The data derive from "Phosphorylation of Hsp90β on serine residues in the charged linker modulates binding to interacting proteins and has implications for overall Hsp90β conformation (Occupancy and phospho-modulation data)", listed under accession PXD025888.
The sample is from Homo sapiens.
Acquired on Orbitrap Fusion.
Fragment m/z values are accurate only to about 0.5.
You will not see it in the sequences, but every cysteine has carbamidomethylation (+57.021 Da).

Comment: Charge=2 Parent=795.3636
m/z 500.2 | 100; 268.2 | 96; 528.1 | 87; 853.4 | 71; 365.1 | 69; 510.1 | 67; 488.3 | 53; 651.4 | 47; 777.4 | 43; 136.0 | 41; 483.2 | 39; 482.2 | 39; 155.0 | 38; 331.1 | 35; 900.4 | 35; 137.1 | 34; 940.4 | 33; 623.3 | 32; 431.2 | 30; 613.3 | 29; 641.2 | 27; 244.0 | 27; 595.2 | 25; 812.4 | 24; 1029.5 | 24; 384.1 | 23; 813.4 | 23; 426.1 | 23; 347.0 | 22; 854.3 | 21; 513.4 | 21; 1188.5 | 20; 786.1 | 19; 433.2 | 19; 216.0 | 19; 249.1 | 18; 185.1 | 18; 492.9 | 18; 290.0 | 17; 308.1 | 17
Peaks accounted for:
- 853.4: y8
- 483.2: y4
- 155.0: y1
- 331.1: b3
- 940.4: y9
- 595.2: y5-NH3 or y11++
- 384.1: b4-H2O
- 854.3: y8 isotope
- 1188.5: y11
- 786.1: parent-H2O++
- 216.0: b2
Top hit: SQDATFSPGSEQAEK(+8)
Confidence: confident, 99%
Modifications: a heavy SILAC label on K15; Theoretical neutral mass: 1588.7096 Da; Error: +1.9 ppm; Matched intensity: 24%; From protein: Zinc finger C3HC-type protein 1 (ZC3HC1, Q86WB0); Measured neutral mass: 1588.713 Da; Order not shown by the fragments: S1-Q2, T5-F6, P8-E11, Q12-E14